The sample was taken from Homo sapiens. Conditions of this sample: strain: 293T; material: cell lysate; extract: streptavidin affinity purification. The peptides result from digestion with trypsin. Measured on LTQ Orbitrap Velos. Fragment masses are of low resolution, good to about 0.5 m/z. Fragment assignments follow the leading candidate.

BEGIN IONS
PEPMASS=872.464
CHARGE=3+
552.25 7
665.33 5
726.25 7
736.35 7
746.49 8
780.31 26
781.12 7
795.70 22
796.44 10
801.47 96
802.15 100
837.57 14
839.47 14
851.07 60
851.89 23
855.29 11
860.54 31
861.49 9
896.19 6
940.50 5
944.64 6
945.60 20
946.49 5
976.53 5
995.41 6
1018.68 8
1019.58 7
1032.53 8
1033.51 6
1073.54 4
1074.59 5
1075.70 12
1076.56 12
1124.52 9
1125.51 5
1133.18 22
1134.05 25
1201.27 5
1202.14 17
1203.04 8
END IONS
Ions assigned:
y5	552.25
y6	665.33
y7	736.35
y10	1073.54
y14++	746.49
y16++	860.54
y18++	945.60
y21++	1134.05
y22++	1202.14
y23+++	839.47
b6	726.25
b9	995.41
b10	1124.52
b17++	940.50
b19++	1032.53
y22+++ or y15-H2O++	802.15
b10 iso1	1125.51
Peptide matches:
1) VIHDNFGIVEGLM[Oxidation]TTVHAITATQK[Label:2H(4)] (confident)
Elemental formula: C115H183[2H]4N31O36S; Cleavages seen: 11 of 23; Observed mass: 2614.370 Da; Stretches of unproven order: D4-F6, G7-I8, G11-T14, T15-H17, T20-K24